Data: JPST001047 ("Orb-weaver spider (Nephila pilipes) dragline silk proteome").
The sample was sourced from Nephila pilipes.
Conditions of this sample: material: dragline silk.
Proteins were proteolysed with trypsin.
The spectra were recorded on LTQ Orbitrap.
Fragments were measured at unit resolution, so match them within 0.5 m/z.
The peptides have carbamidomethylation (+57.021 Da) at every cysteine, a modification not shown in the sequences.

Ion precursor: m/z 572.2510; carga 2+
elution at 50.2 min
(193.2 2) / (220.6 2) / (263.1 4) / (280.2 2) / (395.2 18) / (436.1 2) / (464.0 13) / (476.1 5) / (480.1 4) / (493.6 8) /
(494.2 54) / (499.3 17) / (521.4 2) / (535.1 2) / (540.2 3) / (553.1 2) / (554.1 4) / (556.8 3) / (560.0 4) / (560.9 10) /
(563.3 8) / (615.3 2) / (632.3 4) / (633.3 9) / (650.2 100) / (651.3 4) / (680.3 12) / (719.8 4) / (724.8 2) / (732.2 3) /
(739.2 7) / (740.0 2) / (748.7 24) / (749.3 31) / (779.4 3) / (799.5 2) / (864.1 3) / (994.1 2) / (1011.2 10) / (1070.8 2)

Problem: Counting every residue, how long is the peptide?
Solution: The peptide is 10 residues long.

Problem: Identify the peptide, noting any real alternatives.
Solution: YSNVGEVDFN
Probability correct: 99%
Other contenders: none

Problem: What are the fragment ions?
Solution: 395.2: y3 | 494.2: y4 | 680.3: y6 | 779.4: y7 | 464.0: b4 | 650.2: b6 | 749.3: b7 | 864.1: b8 | 1011.2: b9 | 263.1: y2-NH3 | 476.1: y4-H2O | 632.3: b6-H2O | 633.3: b6-NH3 | 732.2: b7-NH3 | 563.3: p-H2O++ | 651.3: b6 isotope

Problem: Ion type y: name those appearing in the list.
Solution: y3, y4, y6 and y7.

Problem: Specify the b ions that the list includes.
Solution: b4, b6, b7, b8 and b9.